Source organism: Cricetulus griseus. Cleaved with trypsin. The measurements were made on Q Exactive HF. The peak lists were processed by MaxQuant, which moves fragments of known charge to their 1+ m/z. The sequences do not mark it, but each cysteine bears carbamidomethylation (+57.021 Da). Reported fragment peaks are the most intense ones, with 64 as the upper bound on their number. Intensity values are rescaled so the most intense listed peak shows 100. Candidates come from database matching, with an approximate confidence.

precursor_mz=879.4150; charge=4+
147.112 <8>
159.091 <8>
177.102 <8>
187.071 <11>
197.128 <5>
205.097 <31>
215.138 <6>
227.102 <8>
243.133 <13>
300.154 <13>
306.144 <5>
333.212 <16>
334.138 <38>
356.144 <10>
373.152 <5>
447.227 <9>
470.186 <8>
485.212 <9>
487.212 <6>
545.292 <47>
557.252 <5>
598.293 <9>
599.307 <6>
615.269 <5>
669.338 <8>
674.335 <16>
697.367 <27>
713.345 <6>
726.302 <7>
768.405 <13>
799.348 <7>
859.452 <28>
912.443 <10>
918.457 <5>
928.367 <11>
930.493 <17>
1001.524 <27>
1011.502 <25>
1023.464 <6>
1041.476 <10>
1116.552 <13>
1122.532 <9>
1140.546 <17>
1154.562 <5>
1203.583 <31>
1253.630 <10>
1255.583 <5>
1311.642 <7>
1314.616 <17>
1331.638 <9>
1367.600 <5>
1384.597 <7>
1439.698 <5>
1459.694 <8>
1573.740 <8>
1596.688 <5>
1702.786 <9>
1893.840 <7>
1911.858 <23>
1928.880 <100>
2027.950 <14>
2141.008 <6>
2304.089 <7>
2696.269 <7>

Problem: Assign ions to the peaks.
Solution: y_1+ = 147.112, y_3+ = 333.212, y_5+ = 545.292, y_6+ = 674.335, y_8+ = 859.452, y_9+ = 930.493, y_10+ = 1001.524, y_11+ = 1116.552, y_12+ = 1203.583, y_13+ = 1331.638, y_14+ = 1459.694, y_15+ = 1573.740, y_16+ = 1702.786, y_18+ = 1928.880, y_19+ = 2027.950, y_21+ = 2304.089, y_25+ = 2696.269, b_2+ = 205.097, b_3+ = 334.138, b_4+ = 447.227, y_13-NH3+ = 1314.616, y_18-NH3+ = 1911.858, y_23-H2O++ = 1255.583, a_2+ = 177.102, a_3+ = 306.144, internal-GE = 187.071, internal-VP = 197.128, internal-EL-CO = 215.138, internal-PE = 227.102, internal-EL = 243.133, internal-GEL = 300.154, internal-PEE = 356.144, internal-EGW = 373.152, internal-PEEN = 470.186, internal-PSHY = 485.212, internal-PSHYL = 598.293, internal-PSHYLV = 697.367, internal-PEENQQ = 726.302, Imm-W = 159.091

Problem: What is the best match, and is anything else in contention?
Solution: FGELEGWAPSHYLVPEENQQSDAAGKEPDSVK, very high, 99%